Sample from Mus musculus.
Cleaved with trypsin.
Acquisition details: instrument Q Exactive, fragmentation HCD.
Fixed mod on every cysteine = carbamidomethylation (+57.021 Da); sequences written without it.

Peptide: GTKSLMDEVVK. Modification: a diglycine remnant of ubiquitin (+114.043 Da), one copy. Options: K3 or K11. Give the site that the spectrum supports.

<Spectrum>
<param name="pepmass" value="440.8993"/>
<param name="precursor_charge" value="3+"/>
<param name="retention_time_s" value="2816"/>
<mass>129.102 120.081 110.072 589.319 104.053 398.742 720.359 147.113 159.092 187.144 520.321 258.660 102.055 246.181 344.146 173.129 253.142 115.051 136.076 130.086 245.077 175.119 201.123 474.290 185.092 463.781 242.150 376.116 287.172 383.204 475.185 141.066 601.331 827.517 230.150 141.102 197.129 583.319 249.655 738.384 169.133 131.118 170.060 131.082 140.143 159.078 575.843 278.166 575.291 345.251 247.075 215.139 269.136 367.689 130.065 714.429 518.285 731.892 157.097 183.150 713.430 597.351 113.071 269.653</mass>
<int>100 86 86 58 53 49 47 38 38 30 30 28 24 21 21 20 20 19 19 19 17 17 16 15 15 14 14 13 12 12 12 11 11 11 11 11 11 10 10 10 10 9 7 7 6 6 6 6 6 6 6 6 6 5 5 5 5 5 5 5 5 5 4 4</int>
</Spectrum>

It is on K3, making the peptide GTK[GG]SLMDEVVK. y1 at 147.113, y5 at 589.319 and y6 at 720.359: consistent with K3, not with K11.

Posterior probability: 99%
Explained peaks:
129.102	y1-18
589.319	y5
104.053	immonium M
720.359	y6
147.113	y1
102.055	immonium E
246.181	y2
344.146	DEV internal
173.129	y3(2+)
130.086	y1-17
474.290	y4
376.116	MDE internal
383.204	b3-18
475.185	MDEV internal
141.066	b2-18
601.331	b5
583.319	b5-18
131.082	a2
159.078	b2
345.251	y3